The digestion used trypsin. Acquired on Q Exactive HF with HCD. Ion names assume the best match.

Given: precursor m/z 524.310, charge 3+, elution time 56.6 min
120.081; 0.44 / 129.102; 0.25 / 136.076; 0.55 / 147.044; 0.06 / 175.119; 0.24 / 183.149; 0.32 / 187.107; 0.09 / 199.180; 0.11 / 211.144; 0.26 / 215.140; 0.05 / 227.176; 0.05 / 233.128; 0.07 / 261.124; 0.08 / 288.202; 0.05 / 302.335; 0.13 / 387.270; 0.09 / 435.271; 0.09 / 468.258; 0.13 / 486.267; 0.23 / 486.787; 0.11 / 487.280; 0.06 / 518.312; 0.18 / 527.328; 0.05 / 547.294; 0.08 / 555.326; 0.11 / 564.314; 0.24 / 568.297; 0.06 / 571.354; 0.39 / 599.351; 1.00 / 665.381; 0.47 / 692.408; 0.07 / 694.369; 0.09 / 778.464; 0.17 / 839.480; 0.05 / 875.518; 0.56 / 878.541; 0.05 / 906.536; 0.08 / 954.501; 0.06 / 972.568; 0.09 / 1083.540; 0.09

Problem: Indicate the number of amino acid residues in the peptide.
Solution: 13 residues in total.

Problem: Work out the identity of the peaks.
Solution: 175.119: y1; 288.202: y2; 387.270: y3; 518.312: y4; 665.381: y5; 778.464: y6; 875.518: y7; 972.568: y8; 486.787: y8++; 486.267: b4; 599.351: b5; 906.536: b8; 468.258: b4-H2O; 571.354: a5; 878.541: a8; 183.149: internal LP-CO; 211.144: internal LP; 215.140: internal LT; 120.081: imm(F)

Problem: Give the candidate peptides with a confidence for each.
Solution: RDLTLPPLFMVIR
Posterior probability: 0.99
Probably co-isolated: YPLIEDFKELFR, 3+, precursor 523.95. Ions: 261.124: b2; 435.271: y3; 564.314: y4; 692.408: y5; 839.480: y6; 954.501: y7; 1083.540: y8